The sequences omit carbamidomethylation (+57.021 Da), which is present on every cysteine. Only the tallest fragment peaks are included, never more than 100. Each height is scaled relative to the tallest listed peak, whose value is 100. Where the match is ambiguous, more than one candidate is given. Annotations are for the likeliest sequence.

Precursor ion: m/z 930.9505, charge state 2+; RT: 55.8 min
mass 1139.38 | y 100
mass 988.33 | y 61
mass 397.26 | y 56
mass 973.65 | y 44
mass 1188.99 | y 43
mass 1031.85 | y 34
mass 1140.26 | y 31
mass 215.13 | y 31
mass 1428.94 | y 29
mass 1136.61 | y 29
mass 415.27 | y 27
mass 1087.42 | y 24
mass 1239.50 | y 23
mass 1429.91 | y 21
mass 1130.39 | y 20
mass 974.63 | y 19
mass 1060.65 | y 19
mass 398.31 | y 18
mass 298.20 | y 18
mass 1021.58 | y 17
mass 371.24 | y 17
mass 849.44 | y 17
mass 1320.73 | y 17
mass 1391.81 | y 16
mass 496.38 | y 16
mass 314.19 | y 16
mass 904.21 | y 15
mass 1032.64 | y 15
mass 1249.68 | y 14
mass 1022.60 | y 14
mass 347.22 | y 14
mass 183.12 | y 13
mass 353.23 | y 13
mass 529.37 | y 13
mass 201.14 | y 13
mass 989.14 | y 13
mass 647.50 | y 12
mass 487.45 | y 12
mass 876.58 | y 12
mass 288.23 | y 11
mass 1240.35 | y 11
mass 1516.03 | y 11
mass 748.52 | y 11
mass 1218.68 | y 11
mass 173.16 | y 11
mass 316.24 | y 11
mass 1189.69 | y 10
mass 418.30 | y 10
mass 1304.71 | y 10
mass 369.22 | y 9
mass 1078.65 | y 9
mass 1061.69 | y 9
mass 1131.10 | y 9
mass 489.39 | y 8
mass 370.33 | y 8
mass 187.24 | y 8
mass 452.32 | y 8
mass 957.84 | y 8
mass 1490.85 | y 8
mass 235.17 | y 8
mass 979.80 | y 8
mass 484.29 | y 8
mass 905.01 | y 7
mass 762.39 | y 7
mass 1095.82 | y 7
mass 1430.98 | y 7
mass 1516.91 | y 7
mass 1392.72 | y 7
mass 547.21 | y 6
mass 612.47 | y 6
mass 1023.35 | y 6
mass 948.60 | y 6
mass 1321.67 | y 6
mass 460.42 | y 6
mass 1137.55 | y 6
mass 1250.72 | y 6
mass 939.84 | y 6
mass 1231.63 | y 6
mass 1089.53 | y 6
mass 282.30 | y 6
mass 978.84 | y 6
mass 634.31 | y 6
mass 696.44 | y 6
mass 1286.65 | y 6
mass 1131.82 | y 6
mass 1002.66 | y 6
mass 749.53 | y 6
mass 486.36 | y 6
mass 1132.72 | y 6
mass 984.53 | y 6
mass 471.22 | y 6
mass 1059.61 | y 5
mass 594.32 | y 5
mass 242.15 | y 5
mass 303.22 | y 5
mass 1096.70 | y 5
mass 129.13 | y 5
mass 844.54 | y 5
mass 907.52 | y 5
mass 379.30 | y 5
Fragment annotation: a2+ at 215.13 | y12+ at 1136.61 | y11+ at 1021.58 | b3+ at 371.24 | y14+ at 1320.73 | y15+ at 1391.81 | y13+ at 1249.68 | y11+ isotope at 1022.60 | b3-H2O+ at 353.23 | y5-H2O+ at 529.37 | y2+ at 288.23 | b4-H2O+ at 452.32 | y16+ at 1490.85 | y15+ isotope at 1392.72 | b6+ at 612.47 | y14+ isotope at 1321.67 | y4+ at 460.42 | y12+ isotope at 1137.55 | y13+ isotope at 1250.72 | y13-H2O+ at 1231.63 | y6+ at 634.31 | y15++ at 696.44 | a14+ at 1286.65 | b6-H2O+ at 594.32 | y9+ at 907.52
Suggested sequence: ELQVAAIDGGGESSSGDLR (fairly high)
Mods: none
Chemical formula: C75H125N23O32
Explained intensity: 20%
Bonds covered: 10 of 18
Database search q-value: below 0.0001
Protein: Uncharacterized protein (TGME49_263200, S8GMF3)
Taxon: Toxoplasma gondii
Stretches of unproven order: E1-Q3, G11-S13, G16-D17, L18-R19

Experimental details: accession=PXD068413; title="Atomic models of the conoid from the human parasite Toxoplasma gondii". Species sampled: Toxoplasma gondii. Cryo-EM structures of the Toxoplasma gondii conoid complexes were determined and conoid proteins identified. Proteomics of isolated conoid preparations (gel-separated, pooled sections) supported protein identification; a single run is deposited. The proteins were cleaved with trypsin. Measured on Orbitrap Eclipse. Fragment masses are of low resolution, good to about 0.5 m/z.